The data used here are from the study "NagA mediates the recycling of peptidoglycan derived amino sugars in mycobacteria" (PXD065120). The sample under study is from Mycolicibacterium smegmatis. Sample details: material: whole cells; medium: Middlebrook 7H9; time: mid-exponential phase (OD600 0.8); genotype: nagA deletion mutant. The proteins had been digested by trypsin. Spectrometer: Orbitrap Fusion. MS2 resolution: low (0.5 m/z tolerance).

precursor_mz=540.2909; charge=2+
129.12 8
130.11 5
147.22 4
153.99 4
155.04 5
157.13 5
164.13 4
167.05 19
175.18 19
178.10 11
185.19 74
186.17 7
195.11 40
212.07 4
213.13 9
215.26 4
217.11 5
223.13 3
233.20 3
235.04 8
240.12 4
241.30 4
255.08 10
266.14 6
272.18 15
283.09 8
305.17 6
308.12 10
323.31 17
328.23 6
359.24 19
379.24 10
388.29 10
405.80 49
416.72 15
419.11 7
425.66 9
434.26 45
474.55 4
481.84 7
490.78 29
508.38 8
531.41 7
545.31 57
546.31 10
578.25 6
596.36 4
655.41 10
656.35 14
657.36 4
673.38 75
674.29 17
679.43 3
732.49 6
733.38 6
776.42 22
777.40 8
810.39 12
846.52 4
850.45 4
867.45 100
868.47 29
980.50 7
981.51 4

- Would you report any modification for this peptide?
  Negative.

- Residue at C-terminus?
  Arginine (R)

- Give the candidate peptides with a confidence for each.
  VIGHQWSPR
Conf.: confident, 99%

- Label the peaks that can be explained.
  157.13	y(1)-H2O+
175.18	y(1)+
185.19	a(2)+
195.11	b(2)-H2O+
213.13	b(2)+
255.08	y(2)-NH3+
272.18	y(2)+
359.24	y(3)+
379.24	a(4)+
405.80	y(6)++
434.26	y(7)++
490.78	y(8)++
531.41	precursor-H2O++
545.31	y(4)+
546.31	y(4)+ M+1
655.41	y(5)-H2O+
656.35	y(5)-NH3+
657.36	y(5)-NH3+ M+1
673.38	y(5)+
674.29	y(5)+ M+1
810.39	y(6)+
850.45	y(7)-NH3+
867.45	y(7)+
868.47	y(7)+ M+1
980.50	y(8)+
981.51	y(8)+ M+1

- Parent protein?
  Response regulator receiver modulated FAD-dependent pyridine nucleotide-disulfide oxidoreductase (MSMEI_1480, I7FGH9), residues 153 to 161 (other genes whose proteins hold it: 1).

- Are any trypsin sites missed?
  None present.

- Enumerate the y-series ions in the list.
  y1, y2, y3, y4, y5, y6, y7 and y8.

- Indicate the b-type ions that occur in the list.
  b2.